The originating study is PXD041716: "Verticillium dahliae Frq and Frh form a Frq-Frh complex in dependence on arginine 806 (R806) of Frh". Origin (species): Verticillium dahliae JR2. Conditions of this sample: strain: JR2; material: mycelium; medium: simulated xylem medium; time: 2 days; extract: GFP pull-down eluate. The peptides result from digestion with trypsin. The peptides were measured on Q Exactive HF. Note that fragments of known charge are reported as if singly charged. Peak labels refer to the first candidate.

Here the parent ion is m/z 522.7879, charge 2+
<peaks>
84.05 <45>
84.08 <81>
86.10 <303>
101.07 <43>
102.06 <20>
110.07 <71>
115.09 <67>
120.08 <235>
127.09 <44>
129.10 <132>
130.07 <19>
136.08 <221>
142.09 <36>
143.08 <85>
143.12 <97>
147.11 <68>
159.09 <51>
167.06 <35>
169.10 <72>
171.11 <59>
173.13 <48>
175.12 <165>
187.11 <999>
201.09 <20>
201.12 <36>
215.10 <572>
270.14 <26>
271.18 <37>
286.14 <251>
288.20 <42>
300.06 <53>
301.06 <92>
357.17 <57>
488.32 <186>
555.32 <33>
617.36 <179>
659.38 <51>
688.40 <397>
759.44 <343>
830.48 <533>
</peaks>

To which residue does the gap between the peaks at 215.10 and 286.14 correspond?
Gap: 71.04 | Match: alanine (A) | Residue mass: 71.04

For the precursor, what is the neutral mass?
1043.561 Da, calculated as (m/z − 1.00728) × 2.

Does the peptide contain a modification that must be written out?
No reportable modification.

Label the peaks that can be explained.
175.12 -> y1 +R, 288.20 -> y2 +L, 488.32 -> y4 +SI, 617.36 -> y5 +E, 688.40 -> y6 +A, 759.44 -> y7 +A, 830.48 -> y8 +A, 215.10 -> b2 +DV, 286.14 -> b3 +A, 357.17 -> b4 +A, 271.18 -> y2-17, 187.11 -> a2, 115.09 -> internal AA-28, 143.08 -> internal AA, 143.12 -> internal VA-28, 171.11 -> internal VA, 173.13 -> internal SI-28, 201.09 -> internal AE, 201.12 -> internal SI, 84.05 -> imm. E-18, 86.10 -> imm. L/I, 102.06 -> imm. E

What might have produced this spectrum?
DVAAAESILR 0.99

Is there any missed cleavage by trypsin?
Count: 0.

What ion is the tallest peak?
The ion observed at m/z 187.11 is a2. It represents the first 2 residues (DV), charge 1+, minus CO.

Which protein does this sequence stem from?
DNA replication licensing factor MCM3 (VDGE_09049, A0A444S5Q4), residues 527 to 536 (not unique: other genes encoding it, 1).